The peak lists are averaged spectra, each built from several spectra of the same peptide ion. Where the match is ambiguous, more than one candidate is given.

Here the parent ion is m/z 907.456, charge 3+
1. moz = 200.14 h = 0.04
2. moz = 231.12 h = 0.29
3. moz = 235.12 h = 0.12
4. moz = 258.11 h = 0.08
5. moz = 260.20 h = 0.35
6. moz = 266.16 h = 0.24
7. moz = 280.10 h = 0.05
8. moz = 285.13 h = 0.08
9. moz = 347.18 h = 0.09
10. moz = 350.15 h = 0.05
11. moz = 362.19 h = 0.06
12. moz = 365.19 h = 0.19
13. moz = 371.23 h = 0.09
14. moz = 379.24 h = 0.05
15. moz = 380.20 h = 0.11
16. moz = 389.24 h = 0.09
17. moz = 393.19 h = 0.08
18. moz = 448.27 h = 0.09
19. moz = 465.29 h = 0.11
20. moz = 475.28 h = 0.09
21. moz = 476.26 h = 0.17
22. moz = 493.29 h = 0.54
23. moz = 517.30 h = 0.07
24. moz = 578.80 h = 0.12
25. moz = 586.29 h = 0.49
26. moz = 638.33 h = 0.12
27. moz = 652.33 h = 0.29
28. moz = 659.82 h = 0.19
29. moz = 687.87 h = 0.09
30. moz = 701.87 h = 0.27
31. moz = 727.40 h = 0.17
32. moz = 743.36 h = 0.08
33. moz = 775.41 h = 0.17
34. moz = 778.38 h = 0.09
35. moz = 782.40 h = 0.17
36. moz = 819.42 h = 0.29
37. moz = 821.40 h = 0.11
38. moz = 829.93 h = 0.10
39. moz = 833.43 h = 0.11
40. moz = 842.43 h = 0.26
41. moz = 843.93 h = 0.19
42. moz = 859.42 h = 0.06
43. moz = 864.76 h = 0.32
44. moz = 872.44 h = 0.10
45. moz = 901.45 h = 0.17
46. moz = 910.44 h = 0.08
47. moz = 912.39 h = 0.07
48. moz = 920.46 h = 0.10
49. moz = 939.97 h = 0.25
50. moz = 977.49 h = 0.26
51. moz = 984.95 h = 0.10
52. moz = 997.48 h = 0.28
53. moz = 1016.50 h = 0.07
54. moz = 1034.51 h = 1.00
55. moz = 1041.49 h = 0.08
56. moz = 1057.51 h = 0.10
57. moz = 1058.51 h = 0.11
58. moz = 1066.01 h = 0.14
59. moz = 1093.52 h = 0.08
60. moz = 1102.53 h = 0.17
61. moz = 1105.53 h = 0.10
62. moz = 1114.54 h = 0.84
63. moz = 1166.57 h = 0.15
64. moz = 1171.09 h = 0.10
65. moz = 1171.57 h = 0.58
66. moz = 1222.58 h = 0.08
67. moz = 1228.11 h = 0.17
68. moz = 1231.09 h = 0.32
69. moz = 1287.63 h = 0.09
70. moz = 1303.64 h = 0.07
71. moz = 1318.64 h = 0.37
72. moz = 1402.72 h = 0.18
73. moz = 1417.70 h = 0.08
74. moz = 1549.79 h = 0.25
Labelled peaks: y11 (1034.51), y21++ (1114.54), y12 (1171.57), b4 (493.29), y12++ (586.29), y13 (1318.64), y2 (260.20), y24+++ (864.76), b23++ (1231.09), b11++ (652.33), y19++ (997.48), b12++ (701.87), y10 (977.49), b7 (842.43), b13 (1549.79), y18++ (939.97), b2 (266.16), HNL internal (365.19), b14++ (843.93), y13++ (659.82), b12 (1402.72), b4-NH3 (476.26), b6 (727.40), p-H2O+++ (901.45), b21++ (1102.53), y23++ (1228.11), b22++ (1166.57), y20++ (1066.01), PH internal (235.12), b10++ (578.80), b3 (380.20), b20-NH3++ (1058.51), y8 (833.43), a4 (465.29), y20-NH3++ (1057.51), b15++ (872.44), y22++ (1171.09), y21-H2O++ (1105.53), y9 (920.46), b24++ (1287.63), y3 (389.24), b4-H2O (475.28), y3-H2O (371.23), b23-NH3++ (1222.58), QE internal (258.11), y14 (1417.70), FH internal (285.13), b21-H2O++ (1093.52), b11 (1303.64), y4 (517.30), b19++ (1016.50), b3-H2O (362.19), PHN(deam) internal (350.15)
Best hit: KHNLPHN(deam)SLNFVFHGGSGSTAQEIK
P(correct): 95%
Chemical formula: C120H182N36O37; Monoisotopic mass: 2719.3467 Da; Share of listed intensity explained: 83%; Bond coverage: 20 of 24; From protein: Fructose-bisphosphate aldolase class 2 (fbaA, P0AB71); Location: 252-276; Taxon: Escherichia coli

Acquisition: The biological material was derived from Escherichia coli. Fragmentation technique: HCD.